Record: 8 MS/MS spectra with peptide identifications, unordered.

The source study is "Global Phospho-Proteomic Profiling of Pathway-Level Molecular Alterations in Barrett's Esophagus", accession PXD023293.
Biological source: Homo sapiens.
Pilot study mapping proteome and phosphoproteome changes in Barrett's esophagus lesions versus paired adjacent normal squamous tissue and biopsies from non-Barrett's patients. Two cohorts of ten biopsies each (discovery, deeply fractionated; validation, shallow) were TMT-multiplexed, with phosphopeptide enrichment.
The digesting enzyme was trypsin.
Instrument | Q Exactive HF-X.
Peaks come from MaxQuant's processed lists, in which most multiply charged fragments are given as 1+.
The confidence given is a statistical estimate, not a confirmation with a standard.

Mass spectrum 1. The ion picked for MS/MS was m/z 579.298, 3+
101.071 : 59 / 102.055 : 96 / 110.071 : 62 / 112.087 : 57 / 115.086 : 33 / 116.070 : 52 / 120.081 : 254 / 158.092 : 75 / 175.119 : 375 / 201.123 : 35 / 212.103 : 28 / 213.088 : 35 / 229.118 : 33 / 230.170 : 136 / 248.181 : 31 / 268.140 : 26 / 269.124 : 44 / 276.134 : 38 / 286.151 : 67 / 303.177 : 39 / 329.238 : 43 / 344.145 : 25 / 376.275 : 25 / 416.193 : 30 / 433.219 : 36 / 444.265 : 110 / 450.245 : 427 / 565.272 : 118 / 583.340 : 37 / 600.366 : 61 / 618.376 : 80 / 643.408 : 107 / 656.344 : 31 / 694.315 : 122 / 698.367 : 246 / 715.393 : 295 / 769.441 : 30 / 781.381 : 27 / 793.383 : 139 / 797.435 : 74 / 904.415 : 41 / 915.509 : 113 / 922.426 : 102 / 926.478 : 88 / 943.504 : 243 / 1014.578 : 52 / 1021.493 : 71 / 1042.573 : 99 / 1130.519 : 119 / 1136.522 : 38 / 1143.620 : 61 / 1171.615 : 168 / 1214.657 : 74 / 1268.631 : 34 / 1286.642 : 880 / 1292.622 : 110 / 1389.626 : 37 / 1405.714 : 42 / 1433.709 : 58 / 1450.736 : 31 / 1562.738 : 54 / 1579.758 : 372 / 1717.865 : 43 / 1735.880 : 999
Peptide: [TMT6plex]-VDRDVEVEDFQR, almost certain, 99%
Mods: a TMT 6/10/11-plex tag on the N-terminus | Measured neutral mass: 1734.872 Da
Annotated peaks:
175.119 → y1
303.177 → y2
450.245 → y3
565.272 → y4
694.315 → y5
793.383 → y6
922.426 → y7
1021.493 → y8
1136.522 → y9
1292.622 → y10
329.238 → b1
444.265 → b2
600.366 → b3
715.393 → b4
943.504 → b6
1042.573 → b7
1171.615 → b8
1286.642 → b9
1433.709 → b10
781.381 → b11(2+)
158.092 → y1-NH3
286.151 → y2-NH3
433.219 → y3-NH3
904.415 → y7-H2O
583.340 → b3-NH3
698.367 → b4-NH3
797.435 → b5-NH3
926.478 → b6-NH3
1268.631 → b9-H2O
915.509 → a6
1014.578 → a7
1143.620 → a8
1405.714 → a10
1735.880 → precursor
201.123 → int. VE-CO
229.118 → int. VE
276.134 → int. FQ
344.145 → int. DVE
101.071 → imm Q
102.055 → imm E
112.087 → imm R-NH3
120.081 → imm F
230.170 → intact tag

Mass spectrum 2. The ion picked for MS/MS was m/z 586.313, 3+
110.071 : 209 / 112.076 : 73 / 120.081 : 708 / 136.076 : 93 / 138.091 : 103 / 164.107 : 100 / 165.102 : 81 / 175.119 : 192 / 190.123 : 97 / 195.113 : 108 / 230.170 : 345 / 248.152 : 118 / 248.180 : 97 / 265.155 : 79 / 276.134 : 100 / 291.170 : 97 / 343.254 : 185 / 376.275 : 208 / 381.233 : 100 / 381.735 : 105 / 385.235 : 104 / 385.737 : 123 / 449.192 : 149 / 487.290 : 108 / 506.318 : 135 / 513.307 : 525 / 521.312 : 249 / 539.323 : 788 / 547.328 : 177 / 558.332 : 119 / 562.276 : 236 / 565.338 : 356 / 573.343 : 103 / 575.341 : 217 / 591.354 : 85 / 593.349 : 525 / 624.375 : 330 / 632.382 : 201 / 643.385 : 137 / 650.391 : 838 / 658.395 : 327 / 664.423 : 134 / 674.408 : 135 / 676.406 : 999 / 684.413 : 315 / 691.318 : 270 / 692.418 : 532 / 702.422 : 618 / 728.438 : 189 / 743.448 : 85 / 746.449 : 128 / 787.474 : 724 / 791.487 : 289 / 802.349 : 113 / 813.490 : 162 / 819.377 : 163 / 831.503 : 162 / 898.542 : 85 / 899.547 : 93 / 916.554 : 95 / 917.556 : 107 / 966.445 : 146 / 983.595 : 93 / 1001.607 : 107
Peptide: [TMT6plex]-LYSVVFQEIC[Carbamidomethyl]NR, almost certain, 99%
Mods: a TMT 6/10/11-plex tag on the N-terminus and carbamidomethylation on C10 | Measured neutral mass: 1755.917 Da
Annotated peaks:
175.119 → y1
449.192 → y3
562.276 → y4
691.318 → y5
819.377 → y6
966.445 → y7
343.254 → b1
506.318 → b2
593.349 → b3
692.418 → b4
791.487 → b5
802.349 → y6-NH3
575.341 → b3-H2O
674.408 → b4-H2O
664.423 → a4
120.081 → imm F
136.076 → imm Y
230.170 → intact tag

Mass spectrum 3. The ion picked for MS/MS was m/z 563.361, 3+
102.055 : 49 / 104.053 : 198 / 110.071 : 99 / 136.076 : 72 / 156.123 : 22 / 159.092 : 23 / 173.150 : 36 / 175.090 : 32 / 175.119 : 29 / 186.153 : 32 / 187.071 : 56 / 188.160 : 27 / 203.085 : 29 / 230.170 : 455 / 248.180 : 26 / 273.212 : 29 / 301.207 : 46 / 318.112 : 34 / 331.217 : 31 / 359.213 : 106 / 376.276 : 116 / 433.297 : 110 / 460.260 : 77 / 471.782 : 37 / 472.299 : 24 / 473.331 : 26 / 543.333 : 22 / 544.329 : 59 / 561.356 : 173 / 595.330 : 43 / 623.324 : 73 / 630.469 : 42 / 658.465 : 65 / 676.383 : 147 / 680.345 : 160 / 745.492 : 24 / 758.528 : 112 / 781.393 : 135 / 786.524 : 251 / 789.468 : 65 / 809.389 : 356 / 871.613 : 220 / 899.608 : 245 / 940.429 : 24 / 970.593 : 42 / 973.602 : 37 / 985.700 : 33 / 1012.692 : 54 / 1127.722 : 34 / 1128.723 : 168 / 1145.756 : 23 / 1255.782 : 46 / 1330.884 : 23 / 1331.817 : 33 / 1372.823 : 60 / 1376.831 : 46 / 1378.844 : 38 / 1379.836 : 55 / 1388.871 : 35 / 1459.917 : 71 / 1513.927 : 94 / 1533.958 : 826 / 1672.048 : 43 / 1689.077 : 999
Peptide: [TMT6plex]-AK[TMT6plex]QLIDQGK[TMT6plex], almost certain, 99%
Mods: a TMT 6/10/11-plex tag on the N-terminus, a TMT 6/10/11-plex tag on K2 and a TMT 6/10/11-plex tag on K9 | Measured neutral mass: 1687.061 Da
Annotated peaks:
376.276 → y1
433.297 → y2
561.356 → y3
676.383 → y4
789.468 → y5
301.207 → b1
658.465 → b2
786.524 → b3
899.608 → b4
1012.692 → b5
1127.722 → b6
1255.782 → b7
544.329 → y3-NH3
273.212 → a1
630.469 → a2
758.528 → a3
871.613 → a4
230.170 → intact tag

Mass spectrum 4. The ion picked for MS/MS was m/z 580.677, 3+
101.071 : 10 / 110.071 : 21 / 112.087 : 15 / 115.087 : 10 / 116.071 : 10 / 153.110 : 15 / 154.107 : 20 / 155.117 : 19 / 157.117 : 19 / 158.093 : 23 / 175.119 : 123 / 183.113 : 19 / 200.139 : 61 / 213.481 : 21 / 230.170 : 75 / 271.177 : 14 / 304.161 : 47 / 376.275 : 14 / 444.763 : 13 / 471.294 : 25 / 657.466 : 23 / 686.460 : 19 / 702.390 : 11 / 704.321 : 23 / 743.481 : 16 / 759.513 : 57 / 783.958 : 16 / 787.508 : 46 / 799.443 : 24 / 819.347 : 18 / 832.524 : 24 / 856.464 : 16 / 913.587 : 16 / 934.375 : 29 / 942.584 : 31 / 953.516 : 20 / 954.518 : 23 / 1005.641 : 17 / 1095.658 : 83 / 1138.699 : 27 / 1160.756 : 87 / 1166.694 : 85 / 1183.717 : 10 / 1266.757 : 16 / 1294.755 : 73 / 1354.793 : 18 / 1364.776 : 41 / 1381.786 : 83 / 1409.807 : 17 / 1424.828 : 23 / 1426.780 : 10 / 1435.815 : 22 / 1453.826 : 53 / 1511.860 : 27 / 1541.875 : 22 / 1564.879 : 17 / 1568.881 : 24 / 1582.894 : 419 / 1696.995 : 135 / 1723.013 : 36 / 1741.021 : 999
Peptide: [TMT6plex]-K[TMT6plex]EAPGPREELR, highly likely, 90%
Mods: a TMT 6/10/11-plex tag on the N-terminus and a TMT 6/10/11-plex tag on K1 | Measured neutral mass: 1739.009 Da
Annotated peaks:
175.119 → y1
702.390 → y5
799.443 → y6
856.464 → y7
953.516 → y8
787.508 → b3
471.294 → b5(2+)
158.093 → y1-NH3
271.177 → y2-NH3
759.513 → a3
112.087 → imm R-NH3
230.170 → intact tag
954.518 → y8 M+1

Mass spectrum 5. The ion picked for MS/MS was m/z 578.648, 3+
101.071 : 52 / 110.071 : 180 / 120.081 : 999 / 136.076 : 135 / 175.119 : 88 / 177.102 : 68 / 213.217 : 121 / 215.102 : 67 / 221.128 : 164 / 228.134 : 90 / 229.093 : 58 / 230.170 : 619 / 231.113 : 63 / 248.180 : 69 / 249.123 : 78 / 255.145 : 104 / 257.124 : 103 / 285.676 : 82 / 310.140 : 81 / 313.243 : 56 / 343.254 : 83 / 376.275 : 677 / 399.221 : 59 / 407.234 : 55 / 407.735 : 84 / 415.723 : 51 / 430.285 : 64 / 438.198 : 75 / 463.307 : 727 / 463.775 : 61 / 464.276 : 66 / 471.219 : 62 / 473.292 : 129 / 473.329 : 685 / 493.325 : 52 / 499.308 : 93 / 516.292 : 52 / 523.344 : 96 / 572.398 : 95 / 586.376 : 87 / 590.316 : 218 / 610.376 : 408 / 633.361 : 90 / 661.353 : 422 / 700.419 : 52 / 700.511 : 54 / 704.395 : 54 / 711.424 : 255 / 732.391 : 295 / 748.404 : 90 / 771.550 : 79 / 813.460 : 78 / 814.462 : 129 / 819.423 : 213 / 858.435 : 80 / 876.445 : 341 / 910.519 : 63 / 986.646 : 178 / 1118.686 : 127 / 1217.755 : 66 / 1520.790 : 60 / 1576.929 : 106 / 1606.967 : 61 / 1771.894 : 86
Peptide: [TMT6plex]-GM[Oxidation]NLASFFSASK[TMT6plex], highly likely, 90%
Mods: a TMT 6/10/11-plex tag on the N-terminus, oxidation on M2 and a TMT 6/10/11-plex tag on K12 | Measured neutral mass: 1732.922 Da
Annotated peaks:
376.275 → y1
463.307 → y2
661.353 → b4
732.391 → b5
819.423 → b6
633.361 → a4
704.395 → a5
120.081 → imm F
230.170 → intact tag

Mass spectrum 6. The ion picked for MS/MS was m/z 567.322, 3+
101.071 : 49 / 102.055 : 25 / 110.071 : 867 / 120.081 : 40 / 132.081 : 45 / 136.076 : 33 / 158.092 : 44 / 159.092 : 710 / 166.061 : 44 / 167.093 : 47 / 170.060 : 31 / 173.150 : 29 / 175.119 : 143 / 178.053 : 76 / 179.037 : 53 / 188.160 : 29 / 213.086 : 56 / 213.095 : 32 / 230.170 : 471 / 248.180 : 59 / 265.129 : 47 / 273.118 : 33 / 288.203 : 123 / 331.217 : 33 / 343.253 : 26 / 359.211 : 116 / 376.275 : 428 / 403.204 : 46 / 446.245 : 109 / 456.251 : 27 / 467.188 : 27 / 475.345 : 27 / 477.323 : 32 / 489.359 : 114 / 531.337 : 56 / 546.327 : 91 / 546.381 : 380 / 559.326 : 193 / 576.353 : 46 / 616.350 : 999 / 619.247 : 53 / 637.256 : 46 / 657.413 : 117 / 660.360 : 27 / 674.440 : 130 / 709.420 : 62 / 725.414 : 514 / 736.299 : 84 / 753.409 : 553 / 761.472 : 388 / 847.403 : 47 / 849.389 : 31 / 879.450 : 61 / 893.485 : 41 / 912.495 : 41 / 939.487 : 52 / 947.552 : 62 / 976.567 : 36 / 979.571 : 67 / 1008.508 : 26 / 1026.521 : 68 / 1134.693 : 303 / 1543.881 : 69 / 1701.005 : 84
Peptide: [TMT6plex]-ESLGHWSQGLK[TMT6plex], almost certain, 99%
Mods: a TMT 6/10/11-plex tag on the N-terminus and a TMT 6/10/11-plex tag on K11 | Measured neutral mass: 1698.944 Da
Annotated peaks:
376.275 → y1
489.359 → y2
546.381 → y3
674.440 → y4
761.472 → y5
947.552 → y6
359.211 → b1
446.245 → b2
559.326 → b3
616.350 → b4
753.409 → b5
939.487 → b6
1026.521 → b7
657.413 → y4-NH3
1008.508 → b7-H2O
331.217 → a1
531.337 → a3
725.414 → a5
273.118 → int. SQG
101.071 → imm Q
102.055 → imm E
110.071 → imm H
159.092 → imm W
230.170 → intact tag

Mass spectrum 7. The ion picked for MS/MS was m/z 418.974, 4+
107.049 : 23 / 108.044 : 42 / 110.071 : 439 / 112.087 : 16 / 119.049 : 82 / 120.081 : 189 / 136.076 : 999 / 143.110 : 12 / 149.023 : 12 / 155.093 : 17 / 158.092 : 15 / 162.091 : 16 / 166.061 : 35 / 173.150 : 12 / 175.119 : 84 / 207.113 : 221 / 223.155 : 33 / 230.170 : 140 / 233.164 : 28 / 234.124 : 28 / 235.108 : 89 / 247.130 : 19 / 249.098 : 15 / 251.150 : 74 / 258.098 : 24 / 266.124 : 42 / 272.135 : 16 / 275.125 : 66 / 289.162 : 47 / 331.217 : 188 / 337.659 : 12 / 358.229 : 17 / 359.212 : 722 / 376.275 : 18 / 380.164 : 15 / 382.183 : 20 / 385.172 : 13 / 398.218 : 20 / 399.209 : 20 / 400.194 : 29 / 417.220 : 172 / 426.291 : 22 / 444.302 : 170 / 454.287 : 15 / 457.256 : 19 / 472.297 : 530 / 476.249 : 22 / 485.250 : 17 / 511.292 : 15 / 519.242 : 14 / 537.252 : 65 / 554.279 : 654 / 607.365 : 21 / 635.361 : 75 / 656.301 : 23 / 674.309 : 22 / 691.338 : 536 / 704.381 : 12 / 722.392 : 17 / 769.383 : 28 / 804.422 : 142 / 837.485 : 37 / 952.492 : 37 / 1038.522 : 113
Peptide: [TMT6plex]-ELYSFLHHQNR, almost certain, 99%
Mods: a TMT 6/10/11-plex tag on the N-terminus | Measured neutral mass: 1671.867 Da
Annotated peaks:
175.119 → y1
289.162 → y2
417.220 → y3
554.279 → y4
691.338 → y5
804.422 → y6
476.249 → y7(2+)
1038.522 → y8
359.212 → b1
472.297 → b2
635.361 → b3
722.392 → b4
158.092 → y1-NH3
272.135 → y2-NH3
399.209 → y3-H2O
400.194 → y3-NH3
537.252 → y4-NH3
674.309 → y5-NH3
337.659 → y5-NH3(2+)
454.287 → b2-H2O
704.381 → b4-H2O
331.217 → a1
444.302 → a2
607.365 → a3
207.113 → int. SF-CO
223.155 → int. LH-CO
235.108 → int. SF
247.130 → int. HH-CO
251.150 → int. LH
266.124 → int. HQ
275.125 → int. HH
380.164 → int. HQN
398.218 → int. FLH
485.250 → int. SFLH
110.071 → imm H
112.087 → imm R-NH3
120.081 → imm F
136.076 → imm Y
230.170 → intact tag

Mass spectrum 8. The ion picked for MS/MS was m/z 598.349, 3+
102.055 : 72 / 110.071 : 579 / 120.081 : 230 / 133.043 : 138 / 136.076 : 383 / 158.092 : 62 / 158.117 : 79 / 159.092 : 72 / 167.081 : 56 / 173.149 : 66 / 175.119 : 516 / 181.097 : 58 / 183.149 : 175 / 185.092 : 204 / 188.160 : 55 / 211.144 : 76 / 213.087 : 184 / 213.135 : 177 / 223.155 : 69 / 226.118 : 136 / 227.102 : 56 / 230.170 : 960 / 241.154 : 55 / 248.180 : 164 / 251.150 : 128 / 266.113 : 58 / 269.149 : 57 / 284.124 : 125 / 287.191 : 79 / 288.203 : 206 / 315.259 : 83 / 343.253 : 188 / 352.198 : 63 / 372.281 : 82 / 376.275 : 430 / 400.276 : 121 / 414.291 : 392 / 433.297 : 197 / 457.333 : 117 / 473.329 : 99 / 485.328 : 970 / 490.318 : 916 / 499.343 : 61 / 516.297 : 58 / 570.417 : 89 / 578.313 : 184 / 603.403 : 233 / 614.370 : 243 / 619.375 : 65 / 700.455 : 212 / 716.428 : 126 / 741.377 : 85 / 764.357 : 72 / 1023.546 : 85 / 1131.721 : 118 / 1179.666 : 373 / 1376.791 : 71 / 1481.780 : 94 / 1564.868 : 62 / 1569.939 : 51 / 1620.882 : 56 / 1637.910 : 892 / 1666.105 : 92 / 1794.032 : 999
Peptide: [TMT6plex]-GLVDSFNK[TMT6plex]GLER, highly likely, 90%
Mods: a TMT 6/10/11-plex tag on the N-terminus and a TMT 6/10/11-plex tag on K8 | Measured neutral mass: 1792.025 Da
Annotated peaks:
175.119 → y1
1179.666 → y8
287.191 → b1
400.276 → b2
499.343 → b3
614.370 → b4
1376.791 → b9
158.092 → y1-NH3
372.281 → a2
102.055 → imm E
120.081 → imm F
230.170 → intact tag